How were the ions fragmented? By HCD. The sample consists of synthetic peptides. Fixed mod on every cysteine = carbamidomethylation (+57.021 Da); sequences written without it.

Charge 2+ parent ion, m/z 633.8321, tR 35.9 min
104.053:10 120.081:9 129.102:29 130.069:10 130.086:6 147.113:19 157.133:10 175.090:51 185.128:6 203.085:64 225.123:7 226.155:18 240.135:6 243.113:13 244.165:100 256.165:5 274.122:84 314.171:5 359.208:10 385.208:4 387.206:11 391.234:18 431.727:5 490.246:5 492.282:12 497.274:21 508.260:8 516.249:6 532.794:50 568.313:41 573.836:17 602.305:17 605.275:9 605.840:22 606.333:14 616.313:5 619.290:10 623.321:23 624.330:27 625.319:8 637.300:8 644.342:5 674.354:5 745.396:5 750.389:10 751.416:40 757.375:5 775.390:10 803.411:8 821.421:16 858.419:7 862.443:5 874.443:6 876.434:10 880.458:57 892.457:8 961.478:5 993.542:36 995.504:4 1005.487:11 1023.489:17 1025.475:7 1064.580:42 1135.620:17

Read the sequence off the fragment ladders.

The neutral mass is 1265.650 Da for the 2+ precursor at m/z 633.8321.

y ladder, starting at 19.018 for water plus a proton, read from the C-terminus:
y1 147.113: +128.095 = K
y2 244.165: +97.052 = P
y3 391.234: +147.069 = F
y4 492.282: +101.048 = T
y5 623.321: +131.039 = M
y6 751.416: +128.095 = K
y7 880.458: +129.042 = E
y8 993.542: +113.084 = L/I
y9 1064.580: +71.038 = A
y10 1135.620: +71.040 = A
From the last y ion to the whole peptide (MH+): 131.04 = M

Start at 1.007 (a proton) and follow the b series from the N-terminus:
b2 203.085: +202.078 = a gap (could be A + M, or D + S, or T + T, in either order)
b3 274.122: +71.037 = A
b4 387.206: +113.084 = L/I
b5 516.249: +129.043 = E
b6 644.342: +128.093 = K
b7 775.390: +131.048 = M
b8 876.434: +101.044 = T
Going from the last b ion to the whole peptide (MH+ minus water): 372.21 = a gap (residues unknown)

Peptide matched to the spectrum: MAALEKMTFPK, computed mass 1265.651 Da. Caveat: nothing in these steps tells L from I.

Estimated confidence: 0.99
Fragment ions: M immonium 104.053, F immonium 120.081, y1-18 129.102, y1-17 130.086, y1 147.113, internal-AL-28 157.133, a2 175.090, internal-AL 185.128, b2 203.085, y2-18 226.155, y2 244.165, internal-AAL 256.165, b3 274.122, internal-ALE 314.171, a4 359.208, internal-AALE 385.208, b4 387.206, y3 391.234, y7-18^2 431.727, y4 492.282, y8^2 497.274, internal-KMTF 508.260, b5 516.249, y9^2 532.794, y10^2 568.313, y5 623.321, parent-17^2 625.319, b6 644.342, y6 751.416, b7-18 757.375, b7 775.390, b8-18 858.419, y7-18 862.443, b8 876.434, y7 880.458, y8 993.542, b9-18 1005.487, y9 1064.580, y10 1135.620